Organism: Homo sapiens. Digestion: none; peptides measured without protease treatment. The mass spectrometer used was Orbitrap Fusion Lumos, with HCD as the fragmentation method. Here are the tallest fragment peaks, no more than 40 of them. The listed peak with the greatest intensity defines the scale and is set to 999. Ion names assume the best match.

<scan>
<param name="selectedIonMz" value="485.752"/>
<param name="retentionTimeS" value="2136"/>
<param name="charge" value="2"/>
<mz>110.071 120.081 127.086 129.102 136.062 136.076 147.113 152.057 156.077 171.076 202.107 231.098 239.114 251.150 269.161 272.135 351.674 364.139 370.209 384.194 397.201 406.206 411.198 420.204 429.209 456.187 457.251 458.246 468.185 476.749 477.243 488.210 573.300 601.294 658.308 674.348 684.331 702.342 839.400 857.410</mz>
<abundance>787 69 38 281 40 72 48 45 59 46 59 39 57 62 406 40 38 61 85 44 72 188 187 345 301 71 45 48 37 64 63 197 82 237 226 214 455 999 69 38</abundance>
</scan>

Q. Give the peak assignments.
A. y2+ +HL (269.161), y3+ +T (370.209), b2+ +RD (272.135), b4+ +SE (488.210), b5+ +I (601.294), b6+ +T (702.342), b6++ (351.674), b7+ +H (839.400), b7++ (420.204), y2-H2O+ (251.150), b6-H2O+ (684.331), b7-H2O++ (411.198), a5+ (573.300), a6+ (674.348), precursor-H2O++ (476.749), int(TH) (239.114), immonium H (110.071)

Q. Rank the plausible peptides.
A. RDSEITHL, firm

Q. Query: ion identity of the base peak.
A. That peak, m/z 702.342, is b6+: the first 6 residues (RDSEIT), charge 1+.

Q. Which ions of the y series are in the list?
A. y2 and y3.

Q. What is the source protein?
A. Winged helix repair factor 1 (WHR1, P49842), residues 153 to 160.